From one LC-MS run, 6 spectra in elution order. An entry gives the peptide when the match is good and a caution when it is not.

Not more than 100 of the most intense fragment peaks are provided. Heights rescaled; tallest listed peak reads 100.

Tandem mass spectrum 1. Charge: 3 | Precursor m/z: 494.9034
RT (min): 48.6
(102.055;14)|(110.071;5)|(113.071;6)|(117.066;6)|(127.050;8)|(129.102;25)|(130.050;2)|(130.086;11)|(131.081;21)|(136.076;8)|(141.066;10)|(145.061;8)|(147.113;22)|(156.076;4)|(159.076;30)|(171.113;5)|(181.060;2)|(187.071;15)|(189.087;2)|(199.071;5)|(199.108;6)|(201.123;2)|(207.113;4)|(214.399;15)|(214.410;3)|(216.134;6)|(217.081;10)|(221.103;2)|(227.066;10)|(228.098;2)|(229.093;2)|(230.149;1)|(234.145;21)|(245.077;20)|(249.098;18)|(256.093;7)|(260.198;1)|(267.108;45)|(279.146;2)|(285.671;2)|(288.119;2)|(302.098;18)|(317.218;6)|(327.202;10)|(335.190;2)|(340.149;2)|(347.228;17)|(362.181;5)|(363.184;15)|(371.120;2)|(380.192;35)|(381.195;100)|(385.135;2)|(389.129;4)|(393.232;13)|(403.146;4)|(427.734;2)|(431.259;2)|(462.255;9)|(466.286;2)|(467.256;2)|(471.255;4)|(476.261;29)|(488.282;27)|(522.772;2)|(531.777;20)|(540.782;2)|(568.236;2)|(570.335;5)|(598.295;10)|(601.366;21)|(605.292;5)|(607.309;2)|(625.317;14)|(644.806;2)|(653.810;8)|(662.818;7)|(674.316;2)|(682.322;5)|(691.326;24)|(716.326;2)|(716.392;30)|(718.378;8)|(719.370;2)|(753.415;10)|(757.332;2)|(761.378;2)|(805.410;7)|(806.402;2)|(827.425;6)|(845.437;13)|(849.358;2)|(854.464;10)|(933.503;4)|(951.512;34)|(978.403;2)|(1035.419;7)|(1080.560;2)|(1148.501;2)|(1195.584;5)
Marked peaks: y(1) +K at 147.113; y(2) +S at 234.145; y(3) +L at 347.228; y(4) +D at 462.255; y(5) +Y at 625.317; y(7) +SK[Methyl] at 854.464; y(7)++ at 427.734; y(8) +P at 951.512; y(8)++ at 476.261; y(9) +E at 1080.560; y(9)++ at 540.782; y(10) +D at 1195.584; y(10)++ at 598.295; y(11)++ +E at 662.818; y(12)++ +G at 691.326; b(2) +TG at 159.076; b(3) +E at 288.119; b(4) +D at 403.146; y(1)-H2O at 129.102; y(1)-NH3 at 130.086; y(2)-H2O at 216.134; y(5)-H2O at 607.309; y(8)-H2O at 933.503; y(8)-H2O++ at 467.256; y(9)-H2O++ at 531.777; y(11)-H2O++ at 653.810; y(12)-H2O++ at 682.322; b(2)-H2O at 141.066; b(4)-H2O at 385.135; a(2) at 131.081; internal GED at 302.098; internal PSK[Methyl] at 327.202; internal PSK[Methyl]YD at 605.292; internal PSK[Methyl]YDL at 718.378; imm E at 102.055; imm Y at 136.076
Proposed sequence: TGEDEPSK[Methyl]YDLSK (possible)
Neutral mass: 1481.688 Da

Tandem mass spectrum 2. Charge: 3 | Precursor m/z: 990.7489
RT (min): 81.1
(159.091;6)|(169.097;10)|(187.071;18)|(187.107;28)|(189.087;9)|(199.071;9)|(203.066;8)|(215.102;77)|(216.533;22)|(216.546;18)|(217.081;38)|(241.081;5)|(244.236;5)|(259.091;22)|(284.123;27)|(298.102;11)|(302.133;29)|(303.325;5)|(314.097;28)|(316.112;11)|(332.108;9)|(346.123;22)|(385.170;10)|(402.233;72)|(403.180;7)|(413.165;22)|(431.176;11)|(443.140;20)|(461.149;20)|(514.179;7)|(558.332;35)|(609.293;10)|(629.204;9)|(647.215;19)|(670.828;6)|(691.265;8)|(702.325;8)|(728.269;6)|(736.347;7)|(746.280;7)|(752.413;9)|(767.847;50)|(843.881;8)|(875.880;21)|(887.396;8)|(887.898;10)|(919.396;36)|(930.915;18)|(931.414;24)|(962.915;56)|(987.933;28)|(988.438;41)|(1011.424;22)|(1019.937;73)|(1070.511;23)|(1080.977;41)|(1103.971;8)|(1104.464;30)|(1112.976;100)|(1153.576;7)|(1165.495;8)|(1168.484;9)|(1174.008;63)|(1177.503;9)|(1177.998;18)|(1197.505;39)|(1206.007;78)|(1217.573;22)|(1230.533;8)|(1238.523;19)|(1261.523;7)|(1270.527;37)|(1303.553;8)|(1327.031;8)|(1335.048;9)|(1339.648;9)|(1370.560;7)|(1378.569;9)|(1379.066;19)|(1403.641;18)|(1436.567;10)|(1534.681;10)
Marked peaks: none
Proposed sequence: unknown
Neutral mass: 2969.225 Da

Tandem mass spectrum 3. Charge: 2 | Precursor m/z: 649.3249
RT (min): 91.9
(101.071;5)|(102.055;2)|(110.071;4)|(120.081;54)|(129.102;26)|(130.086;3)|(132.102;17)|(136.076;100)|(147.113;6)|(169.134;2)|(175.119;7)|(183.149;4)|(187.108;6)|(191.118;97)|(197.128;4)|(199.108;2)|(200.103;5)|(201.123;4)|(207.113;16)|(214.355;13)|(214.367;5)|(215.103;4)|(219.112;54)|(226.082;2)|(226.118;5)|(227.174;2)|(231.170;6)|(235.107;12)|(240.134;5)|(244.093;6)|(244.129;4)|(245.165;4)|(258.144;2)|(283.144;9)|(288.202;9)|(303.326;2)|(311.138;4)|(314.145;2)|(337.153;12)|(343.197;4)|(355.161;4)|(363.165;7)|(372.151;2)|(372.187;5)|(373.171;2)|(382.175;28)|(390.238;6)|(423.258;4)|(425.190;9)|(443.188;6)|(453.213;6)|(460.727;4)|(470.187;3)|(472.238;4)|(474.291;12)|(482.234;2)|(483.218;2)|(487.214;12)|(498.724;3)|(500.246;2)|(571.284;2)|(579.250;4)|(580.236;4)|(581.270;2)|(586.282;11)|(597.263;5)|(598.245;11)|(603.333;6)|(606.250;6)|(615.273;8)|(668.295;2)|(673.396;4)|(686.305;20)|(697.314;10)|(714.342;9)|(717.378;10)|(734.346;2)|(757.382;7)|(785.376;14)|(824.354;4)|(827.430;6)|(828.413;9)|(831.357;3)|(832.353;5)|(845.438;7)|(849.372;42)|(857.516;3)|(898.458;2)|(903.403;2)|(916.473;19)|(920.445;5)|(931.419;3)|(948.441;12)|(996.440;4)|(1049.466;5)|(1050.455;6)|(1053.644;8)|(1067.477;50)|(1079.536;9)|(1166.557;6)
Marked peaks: y(2) +LV at 231.170; y(4) +KN[Deamidated] at 474.291; y(5) +E at 603.333; y(6) +N at 717.378; y(7) +Q at 845.438; y(8) +A at 916.473; y(9) +Y at 1079.536; b(2) +AF at 219.112; b(3) +Y at 382.175; b(4) +A at 453.213; b(5) +Q at 581.270; b(7) +NE at 824.354; b(9) +KN[Deamidated] at 1067.477; y(7)-H2O at 827.430; y(7)-NH3 at 828.413; y(8)-H2O at 898.458; b(9)-H2O at 1049.466; b(9)-NH3 at 1050.455; a(2) at 191.118; internal AQ at 200.103; internal YA-CO at 207.113; internal NE-H2O at 226.082; internal YA at 235.107; internal EK-H2O at 240.134; internal NE at 244.093; internal KN[Deamidated] at 244.129; internal EK at 258.144; internal FY-CO at 283.144; internal FY at 311.138; internal AQN at 314.145; internal EKN[Deamidated]-H2O at 355.161; internal YAQ at 363.165; internal QNE at 372.151; internal NEK at 372.187; internal EKN[Deamidated] at 373.171; internal AQNE at 443.188; internal NEKN[Deamidated] at 487.214; internal QNEK at 500.246; imm Q at 101.071; imm E at 102.055; imm F at 120.081; imm Y at 136.076
Proposed sequence: AFYAQNEKN[Deamidated]LV (confident)
Backbone bonds with an ion: 7 of 10; Neutral mass: 1296.635 Da

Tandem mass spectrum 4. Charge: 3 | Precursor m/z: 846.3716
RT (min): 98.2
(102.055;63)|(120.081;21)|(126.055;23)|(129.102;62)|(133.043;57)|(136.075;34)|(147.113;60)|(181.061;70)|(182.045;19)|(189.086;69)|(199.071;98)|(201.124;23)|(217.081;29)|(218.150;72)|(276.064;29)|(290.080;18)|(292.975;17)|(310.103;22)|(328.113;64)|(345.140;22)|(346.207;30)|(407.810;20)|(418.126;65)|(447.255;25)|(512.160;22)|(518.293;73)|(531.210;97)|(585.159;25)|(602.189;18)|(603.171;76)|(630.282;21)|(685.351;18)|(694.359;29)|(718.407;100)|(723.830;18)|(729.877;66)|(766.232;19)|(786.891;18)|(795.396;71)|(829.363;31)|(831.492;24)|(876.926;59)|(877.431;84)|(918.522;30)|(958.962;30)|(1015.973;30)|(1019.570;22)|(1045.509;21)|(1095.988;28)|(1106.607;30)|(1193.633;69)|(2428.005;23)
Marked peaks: y(1) +K at 147.113; y(2) +A at 218.150; y(4) +GA at 346.207; y(5) +T at 447.255; y(6) +A at 518.293; y(8) +SL at 718.407; y(9) +I at 831.492; y(10) +S at 918.522; y(11) +T at 1019.570; y(12) +S at 1106.607; y(13) +S at 1193.633; y(15)++ +GH at 694.359; y(16)++ +A at 729.877; y(17)++ +M at 795.396; y(18)++ +Y at 876.926; y(20)++ +DY at 1015.973; y(21)++ +C[Carbamidomethyl] at 1095.988; b(2) +ES at 217.081; y(1)-H2O at 129.102; y(2)-NH3 at 201.124; y(15)-H2O++ at 685.351; y(17)-NH3++ at 786.891; b(2)-H2O at 199.071; b(3)-H2O at 328.113; b(5)-H2O at 603.171; b(6)-H2O at 766.232; a(1) at 102.055; a(2) at 189.086; internal C[Carbamidomethyl]D at 276.064; internal EC[Carbamidomethyl] at 290.080; internal C[Carbamidomethyl]DYY at 602.189; imm C(cam) at 133.043; imm Y at 136.075; y(18)++ 13C at 877.431
Proposed sequence: ESEC[Carbamidomethyl]DYYMAGHSSTSISLATGAAK selected as M+1 (confident)
Backbone bonds with an ion: 18 of 23; Neutral mass: 2536.093 Da (M+1 peak)

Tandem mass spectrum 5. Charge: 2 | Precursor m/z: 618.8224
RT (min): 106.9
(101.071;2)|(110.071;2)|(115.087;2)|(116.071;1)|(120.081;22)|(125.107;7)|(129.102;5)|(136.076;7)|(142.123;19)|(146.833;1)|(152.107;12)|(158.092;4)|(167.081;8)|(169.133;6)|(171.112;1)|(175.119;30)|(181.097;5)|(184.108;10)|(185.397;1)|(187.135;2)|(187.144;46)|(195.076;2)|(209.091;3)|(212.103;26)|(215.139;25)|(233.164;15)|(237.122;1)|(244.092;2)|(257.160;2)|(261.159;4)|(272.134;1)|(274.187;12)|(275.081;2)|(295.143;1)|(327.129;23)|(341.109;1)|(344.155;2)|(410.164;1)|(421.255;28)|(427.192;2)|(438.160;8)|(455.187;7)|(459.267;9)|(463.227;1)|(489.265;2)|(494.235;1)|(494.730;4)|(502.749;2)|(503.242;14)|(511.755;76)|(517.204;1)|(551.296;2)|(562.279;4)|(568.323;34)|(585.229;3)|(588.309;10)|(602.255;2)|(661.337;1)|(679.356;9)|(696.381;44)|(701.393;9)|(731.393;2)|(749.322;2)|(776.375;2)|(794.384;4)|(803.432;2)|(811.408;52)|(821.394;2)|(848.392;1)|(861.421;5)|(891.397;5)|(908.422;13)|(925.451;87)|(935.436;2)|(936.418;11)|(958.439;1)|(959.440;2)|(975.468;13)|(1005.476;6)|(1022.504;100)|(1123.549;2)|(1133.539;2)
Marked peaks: y(1) +R at 175.119; y(2) +V at 274.187; y(3) +F at 421.255; y(4) +F at 568.323; y(5) +Q at 696.381; y(6) +D at 811.408; y(7) +N at 925.451; y(7)++ at 463.227; y(8) +P at 1022.504; y(8)++ at 511.755; y(9) +T at 1123.549; y(9)++ at 562.279; b(2) +LT at 215.139; y(1)-NH3 at 158.092; y(2)-NH3 at 257.160; y(4)-NH3 at 551.296; y(5)-NH3 at 679.356; y(6)-NH3 at 794.384; y(7)-NH3 at 908.422; y(8)-NH3 at 1005.476; y(8)-H2O++ at 502.749; y(8)-NH3++ at 503.242; a(2) at 187.144; internal PN-CO at 184.108; internal PN at 212.103; internal DQ at 244.092; internal FF at 295.143; internal PND at 327.129; internal PNDQ at 455.187; internal PNDQF at 602.255; internal PNDQFF at 749.322; imm Q at 101.071; imm F at 120.081
Proposed sequence: LTPNDQFFVR (confident)
Backbone bonds with an ion: 9 of 9; Neutral mass: 1235.630 Da

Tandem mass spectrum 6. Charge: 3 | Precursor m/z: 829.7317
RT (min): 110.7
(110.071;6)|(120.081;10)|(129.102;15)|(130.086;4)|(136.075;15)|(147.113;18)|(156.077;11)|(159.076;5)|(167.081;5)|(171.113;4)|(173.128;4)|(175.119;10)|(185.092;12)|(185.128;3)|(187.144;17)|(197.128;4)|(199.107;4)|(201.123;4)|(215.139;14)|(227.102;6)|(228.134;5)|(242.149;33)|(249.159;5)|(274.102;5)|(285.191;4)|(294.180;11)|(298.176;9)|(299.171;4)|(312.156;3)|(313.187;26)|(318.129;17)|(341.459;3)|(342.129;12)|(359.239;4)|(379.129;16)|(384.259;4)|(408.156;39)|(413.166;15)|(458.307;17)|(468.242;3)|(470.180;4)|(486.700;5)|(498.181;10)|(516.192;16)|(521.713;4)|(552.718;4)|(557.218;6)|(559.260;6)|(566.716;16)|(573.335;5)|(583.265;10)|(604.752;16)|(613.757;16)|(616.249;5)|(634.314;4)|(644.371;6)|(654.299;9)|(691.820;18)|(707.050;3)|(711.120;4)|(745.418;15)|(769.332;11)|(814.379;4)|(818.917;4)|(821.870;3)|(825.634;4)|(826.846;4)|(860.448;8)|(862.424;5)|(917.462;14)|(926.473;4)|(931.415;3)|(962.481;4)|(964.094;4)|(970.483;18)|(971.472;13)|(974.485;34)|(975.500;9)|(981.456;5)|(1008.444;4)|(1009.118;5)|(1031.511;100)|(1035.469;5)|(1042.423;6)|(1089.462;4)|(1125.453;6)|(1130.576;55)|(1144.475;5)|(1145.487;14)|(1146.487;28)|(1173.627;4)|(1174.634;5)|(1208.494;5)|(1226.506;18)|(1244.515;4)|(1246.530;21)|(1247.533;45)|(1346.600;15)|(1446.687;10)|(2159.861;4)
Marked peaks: y(1) +R at 175.119; y(3) +AL at 359.239; y(4) +V at 458.307; y(5) +D at 573.335; y(6) +A at 644.371; y(7) +T at 745.418; y(8) +D at 860.448; y(9) +G at 917.462; y(10) +G at 974.485; y(11) +G at 1031.511; y(12) +V at 1130.576; b(10) at 1042.423; b(10)++ at 521.713; b(12) +TT at 1244.515; b(17)++ at 814.379; b(11)-H2O at 1125.453; b(12)-H2O at 1226.506; b(12)-H2O++ at 613.757; internal GDT at 274.102; imm H at 110.071
Proposed sequence: M[Oxidation]SHN[Deamidated]IADANATTIVGGGDTADVALR (possible); M[Oxidation]SHNIADAN[Deamidated]ATTIVGGGDTADVALR (possible)
Neutral mass: 2486.173 Da

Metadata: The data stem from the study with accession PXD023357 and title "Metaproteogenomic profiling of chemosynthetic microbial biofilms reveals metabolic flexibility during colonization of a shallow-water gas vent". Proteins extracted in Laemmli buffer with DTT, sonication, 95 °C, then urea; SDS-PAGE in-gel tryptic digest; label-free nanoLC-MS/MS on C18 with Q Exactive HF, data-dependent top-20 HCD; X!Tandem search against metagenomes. Sample details: organism: microbial mat metagenome (Epsilon- and Gammaproteobacteria); material: filamentous microbial biofilm; setting: shallow-water marine gas vent, about 3 m depth; extract: total protein, Laemmli buffer and urea, in-gel trypsin digest; method: label-free nanoLC-MS/MS, C18, Q Exactive HF, data-dependent acquisition. The peptides come from proteins digested with trypsin.